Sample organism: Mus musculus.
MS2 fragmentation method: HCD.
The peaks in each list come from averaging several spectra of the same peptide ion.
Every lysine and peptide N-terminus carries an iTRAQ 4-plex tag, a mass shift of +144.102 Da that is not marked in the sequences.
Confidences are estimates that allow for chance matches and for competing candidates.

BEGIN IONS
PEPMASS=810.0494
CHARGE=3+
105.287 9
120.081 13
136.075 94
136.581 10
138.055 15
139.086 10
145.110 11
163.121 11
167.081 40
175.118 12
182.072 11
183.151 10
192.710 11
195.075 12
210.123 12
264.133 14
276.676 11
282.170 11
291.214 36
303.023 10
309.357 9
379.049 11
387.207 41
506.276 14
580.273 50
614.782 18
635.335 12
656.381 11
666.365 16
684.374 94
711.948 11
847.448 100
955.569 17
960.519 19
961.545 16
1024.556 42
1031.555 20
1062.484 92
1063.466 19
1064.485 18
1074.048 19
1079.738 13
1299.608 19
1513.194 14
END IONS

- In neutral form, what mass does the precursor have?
  2427.126 Da, i.e. (m/z − 1.00728) × 3.

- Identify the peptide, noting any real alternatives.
  NQPTVYIAAS[Phospho]PPNTDEMISR 99%

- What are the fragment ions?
  136.08 [imm Y] | 145.11 [intact tag] | 175.12 [y1] | 387.21 [b2] | 506.28 [y4] | 580.27 [y10++] | 614.78 [y11-H3PO4++] | 656.38 [a5] | 666.37 [b5-H2O] | 684.37 [b5] | 847.45 [b6] | 960.52 [b7] | 1031.56 [b8] | 1062.48 [y9] | 1299.61 [y12-H3PO4]

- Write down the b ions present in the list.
  b2, b5, b6, b7 and b8.